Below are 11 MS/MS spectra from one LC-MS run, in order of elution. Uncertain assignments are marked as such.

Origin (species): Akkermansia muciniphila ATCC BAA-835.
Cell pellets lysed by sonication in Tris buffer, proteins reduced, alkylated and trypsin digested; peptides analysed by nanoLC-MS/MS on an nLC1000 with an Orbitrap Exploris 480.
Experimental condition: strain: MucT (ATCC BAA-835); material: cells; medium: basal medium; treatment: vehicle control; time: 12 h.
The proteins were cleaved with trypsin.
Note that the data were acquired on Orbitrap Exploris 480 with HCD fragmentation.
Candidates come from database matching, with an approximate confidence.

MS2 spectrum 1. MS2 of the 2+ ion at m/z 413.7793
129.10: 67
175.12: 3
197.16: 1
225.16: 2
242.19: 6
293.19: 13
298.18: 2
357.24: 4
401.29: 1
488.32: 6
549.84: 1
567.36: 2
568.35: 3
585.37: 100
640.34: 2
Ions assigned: 175.12 y1, 401.29 y3, 488.32 y4, 585.37 y5, 293.19 y5++, 357.24 y6++, 242.19 b2, 567.36 y5-H2O, 568.35 y5-NH3, 225.16 b2-NH3, 298.18 int. PSI
Assignment: LKPSILR
Est. probability: 95%
Formula: C38H71N11O9
Precursor mass error: +0.5 ppm

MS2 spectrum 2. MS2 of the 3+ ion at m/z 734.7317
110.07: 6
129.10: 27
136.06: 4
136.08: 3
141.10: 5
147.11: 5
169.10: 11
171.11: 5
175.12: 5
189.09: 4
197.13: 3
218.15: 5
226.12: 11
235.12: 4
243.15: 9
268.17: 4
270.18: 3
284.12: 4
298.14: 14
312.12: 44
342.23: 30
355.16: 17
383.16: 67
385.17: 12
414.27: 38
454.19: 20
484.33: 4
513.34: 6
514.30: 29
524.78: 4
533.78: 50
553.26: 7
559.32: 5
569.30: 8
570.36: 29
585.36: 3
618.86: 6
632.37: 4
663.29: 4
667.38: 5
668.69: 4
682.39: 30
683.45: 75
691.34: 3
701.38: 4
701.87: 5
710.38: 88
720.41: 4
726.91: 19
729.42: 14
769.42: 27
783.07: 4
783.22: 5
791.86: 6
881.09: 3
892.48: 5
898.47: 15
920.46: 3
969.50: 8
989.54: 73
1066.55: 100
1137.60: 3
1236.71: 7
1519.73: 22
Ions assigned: no ion series assigned
Assignment: not identified

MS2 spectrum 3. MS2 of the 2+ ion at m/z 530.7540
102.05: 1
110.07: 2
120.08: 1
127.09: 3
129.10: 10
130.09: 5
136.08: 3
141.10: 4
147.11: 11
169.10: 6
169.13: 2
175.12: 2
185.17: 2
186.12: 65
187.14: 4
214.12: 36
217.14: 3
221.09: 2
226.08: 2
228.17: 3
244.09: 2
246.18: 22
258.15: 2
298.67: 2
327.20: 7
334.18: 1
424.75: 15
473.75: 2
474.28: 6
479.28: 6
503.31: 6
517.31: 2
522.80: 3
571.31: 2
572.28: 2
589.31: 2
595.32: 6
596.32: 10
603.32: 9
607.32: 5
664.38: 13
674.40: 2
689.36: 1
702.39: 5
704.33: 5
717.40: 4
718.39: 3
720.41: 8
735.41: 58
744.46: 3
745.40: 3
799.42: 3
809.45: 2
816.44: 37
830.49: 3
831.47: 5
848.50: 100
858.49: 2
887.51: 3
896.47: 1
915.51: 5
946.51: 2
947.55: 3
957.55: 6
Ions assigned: 147.11 y1, 589.31 y4, 704.33 y5, 244.09 b2, 129.10 y1-H2O, 130.09 y1-NH3, 258.15 y2-NH3, 572.28 y4-NH3, 799.42 y6-H2O, 226.08 b2-H2O, 102.05 a1
Assignment: ENLDQWQK
Est. probability: 70%
Other contenders: none of these (30%)
Another precursor seems to contribute: NVIAFRDVK [z=2] - 214.12 b2, 246.18 y2, 327.20 b3, 517.31 y4, 664.38 y5, 735.41 y6, 816.44 b7, 848.50 y7, 915.51 b8

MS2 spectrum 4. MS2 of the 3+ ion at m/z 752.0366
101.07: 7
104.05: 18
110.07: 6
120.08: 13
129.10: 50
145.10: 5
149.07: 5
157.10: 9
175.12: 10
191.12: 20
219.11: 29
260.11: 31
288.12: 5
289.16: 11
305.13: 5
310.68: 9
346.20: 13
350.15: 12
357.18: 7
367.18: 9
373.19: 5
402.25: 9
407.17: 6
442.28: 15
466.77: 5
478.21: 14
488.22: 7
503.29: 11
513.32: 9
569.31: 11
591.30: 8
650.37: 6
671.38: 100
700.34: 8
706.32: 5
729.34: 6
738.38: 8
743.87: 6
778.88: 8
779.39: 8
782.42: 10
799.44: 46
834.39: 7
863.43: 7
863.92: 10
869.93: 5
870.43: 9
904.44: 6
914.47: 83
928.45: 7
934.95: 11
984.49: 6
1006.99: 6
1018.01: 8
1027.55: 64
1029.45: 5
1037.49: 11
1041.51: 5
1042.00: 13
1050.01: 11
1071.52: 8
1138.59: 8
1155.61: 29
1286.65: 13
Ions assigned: 175.12 y1, 442.28 y4, 513.32 y5, 650.37 y6, 1071.52 y9, 157.10 b2, 729.34 b13-H2O++, 129.10 a2, 104.05 immonium M, 110.07 immonium H, 120.08 immonium F
Assignment: GVSGFSTMFK[Acetyl]VYEEHAPLGR
Est. probability: 80%
Other contenders: none of these (20%)
Another precursor seems to contribute: AFMQLDQPATINR [z=2] - 219.11 b2, 289.16 y2, 350.15 b3, 402.25 y3, 478.21 b4, 503.29 y4, 591.30 b5, 671.38 y6, 706.32 b6, 799.44 y7, 914.47 y8, 1027.55 y9, 1155.61 y10, 1286.65 y11

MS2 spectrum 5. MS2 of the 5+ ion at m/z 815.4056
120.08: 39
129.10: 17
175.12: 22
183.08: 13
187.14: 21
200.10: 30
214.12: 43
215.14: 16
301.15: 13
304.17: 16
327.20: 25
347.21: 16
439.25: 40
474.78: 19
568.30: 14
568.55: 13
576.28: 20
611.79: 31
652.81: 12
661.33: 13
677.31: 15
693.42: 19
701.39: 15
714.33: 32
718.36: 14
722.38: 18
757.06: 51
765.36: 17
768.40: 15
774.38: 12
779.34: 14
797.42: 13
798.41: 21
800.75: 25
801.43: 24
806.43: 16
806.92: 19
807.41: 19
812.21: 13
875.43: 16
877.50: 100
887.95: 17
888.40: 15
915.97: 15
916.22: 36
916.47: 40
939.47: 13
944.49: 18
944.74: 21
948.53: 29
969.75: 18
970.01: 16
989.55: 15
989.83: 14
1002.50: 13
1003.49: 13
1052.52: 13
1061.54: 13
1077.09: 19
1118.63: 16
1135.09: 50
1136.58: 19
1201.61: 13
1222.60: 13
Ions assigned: no ion series assigned
Assignment: none found

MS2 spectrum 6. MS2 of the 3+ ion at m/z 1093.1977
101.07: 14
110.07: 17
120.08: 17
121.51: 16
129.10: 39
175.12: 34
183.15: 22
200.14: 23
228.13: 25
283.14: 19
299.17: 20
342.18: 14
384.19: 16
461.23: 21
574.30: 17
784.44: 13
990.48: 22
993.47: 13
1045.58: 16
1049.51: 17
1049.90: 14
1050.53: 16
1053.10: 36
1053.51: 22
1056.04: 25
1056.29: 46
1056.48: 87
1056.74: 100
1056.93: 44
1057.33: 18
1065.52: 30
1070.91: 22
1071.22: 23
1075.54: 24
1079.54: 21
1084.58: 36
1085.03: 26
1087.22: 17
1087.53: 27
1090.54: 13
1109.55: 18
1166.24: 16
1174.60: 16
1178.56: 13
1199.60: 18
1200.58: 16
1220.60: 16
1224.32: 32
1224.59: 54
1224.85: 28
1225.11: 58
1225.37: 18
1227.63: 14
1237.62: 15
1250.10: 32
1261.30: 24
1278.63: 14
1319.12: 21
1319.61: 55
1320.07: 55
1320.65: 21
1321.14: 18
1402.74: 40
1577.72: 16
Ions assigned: no ion series assigned
Assignment: unknown

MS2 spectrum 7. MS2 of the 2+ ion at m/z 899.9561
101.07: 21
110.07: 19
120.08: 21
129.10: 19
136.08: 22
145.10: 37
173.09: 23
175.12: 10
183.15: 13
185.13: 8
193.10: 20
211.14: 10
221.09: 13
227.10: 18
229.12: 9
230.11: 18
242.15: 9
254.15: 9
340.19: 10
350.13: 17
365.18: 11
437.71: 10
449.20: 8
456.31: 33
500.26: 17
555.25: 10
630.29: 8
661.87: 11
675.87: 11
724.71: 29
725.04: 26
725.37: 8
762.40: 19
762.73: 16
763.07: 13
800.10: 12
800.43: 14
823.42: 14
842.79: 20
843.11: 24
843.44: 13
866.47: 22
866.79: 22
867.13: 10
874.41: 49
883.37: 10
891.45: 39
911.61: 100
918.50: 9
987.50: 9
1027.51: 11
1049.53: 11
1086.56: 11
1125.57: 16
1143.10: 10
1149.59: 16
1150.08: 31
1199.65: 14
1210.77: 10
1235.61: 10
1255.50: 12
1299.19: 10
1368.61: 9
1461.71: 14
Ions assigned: 175.12 y1, 101.07 a1, 891.45 precursor-NH3++
Assignment: QPLPEWMINLDMVGR
Est. probability: 40%
Other contenders: none of these (60%)

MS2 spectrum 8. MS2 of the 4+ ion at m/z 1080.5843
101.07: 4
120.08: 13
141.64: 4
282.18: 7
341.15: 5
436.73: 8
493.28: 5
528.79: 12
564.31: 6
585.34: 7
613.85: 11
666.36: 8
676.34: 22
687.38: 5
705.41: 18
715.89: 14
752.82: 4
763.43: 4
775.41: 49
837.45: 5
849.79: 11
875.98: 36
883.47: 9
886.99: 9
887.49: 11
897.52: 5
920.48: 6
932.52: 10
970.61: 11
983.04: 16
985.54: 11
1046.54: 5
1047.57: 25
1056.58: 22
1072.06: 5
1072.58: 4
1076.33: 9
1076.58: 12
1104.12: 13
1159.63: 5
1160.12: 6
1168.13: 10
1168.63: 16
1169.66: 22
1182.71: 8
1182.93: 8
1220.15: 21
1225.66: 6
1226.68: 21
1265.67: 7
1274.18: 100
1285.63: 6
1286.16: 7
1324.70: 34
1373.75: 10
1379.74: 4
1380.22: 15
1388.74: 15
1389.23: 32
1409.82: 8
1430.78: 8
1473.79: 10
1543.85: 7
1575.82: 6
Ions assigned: no ion series assigned
Assignment: no reliable match

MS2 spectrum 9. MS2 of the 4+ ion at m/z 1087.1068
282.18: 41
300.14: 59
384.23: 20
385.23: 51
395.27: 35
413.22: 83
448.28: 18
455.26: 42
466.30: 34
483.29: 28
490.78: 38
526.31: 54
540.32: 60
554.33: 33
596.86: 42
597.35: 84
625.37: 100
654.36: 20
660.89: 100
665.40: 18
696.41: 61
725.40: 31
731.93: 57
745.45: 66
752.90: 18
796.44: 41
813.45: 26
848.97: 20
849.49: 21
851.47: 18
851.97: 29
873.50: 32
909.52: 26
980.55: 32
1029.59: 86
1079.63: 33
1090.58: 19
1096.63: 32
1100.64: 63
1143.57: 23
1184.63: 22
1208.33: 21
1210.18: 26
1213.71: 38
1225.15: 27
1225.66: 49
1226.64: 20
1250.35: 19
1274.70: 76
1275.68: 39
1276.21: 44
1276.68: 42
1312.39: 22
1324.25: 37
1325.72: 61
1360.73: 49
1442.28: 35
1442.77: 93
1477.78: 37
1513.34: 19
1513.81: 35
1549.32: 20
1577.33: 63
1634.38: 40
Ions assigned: no ion series assigned
Assignment: unidentified

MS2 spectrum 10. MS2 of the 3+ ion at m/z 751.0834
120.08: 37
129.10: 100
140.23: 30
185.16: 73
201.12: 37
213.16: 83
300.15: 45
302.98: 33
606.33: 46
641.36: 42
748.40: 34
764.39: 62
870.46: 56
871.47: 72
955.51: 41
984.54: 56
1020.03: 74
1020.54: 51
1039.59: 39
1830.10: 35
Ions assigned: no ion series assigned
Assignment: not identified

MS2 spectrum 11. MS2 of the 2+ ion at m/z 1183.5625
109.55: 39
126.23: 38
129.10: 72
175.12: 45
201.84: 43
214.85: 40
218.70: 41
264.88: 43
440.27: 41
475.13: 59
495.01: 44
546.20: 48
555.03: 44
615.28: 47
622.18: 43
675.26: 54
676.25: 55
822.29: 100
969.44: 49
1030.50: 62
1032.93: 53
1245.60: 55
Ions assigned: no ion series assigned
Assignment: not identified